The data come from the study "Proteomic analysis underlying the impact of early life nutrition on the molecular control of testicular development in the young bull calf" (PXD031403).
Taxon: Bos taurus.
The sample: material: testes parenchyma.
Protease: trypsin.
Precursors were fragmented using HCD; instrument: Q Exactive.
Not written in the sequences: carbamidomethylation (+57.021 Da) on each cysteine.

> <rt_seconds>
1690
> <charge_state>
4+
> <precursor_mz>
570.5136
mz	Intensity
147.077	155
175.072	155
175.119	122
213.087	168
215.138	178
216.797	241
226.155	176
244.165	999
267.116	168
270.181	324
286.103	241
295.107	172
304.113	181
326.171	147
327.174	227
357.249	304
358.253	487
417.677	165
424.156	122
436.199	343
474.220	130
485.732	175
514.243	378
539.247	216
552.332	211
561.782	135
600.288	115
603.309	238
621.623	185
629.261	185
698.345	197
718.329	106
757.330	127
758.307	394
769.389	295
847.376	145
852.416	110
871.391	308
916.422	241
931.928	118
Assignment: SSELPENHNQNIM[Oxidation]AGEVHEK
Confidence in the match: probable, 90%
Modified residues: oxidation on M13; Precursor error: -1.4 ppm; Share of listed intensity explained: 25%; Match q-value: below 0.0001; Neutral mass: 2278.025 Da; Residues the ladder does not order: E6-N7, H8-I12, G15-K20
Identified fragments:
514.243  b5
769.389  y7
286.103  b3-H2O
916.422  y8
698.345  y6
621.623  y16+++
304.113  b3
147.077  a2
175.072  b2
757.330  b7
931.928  y16++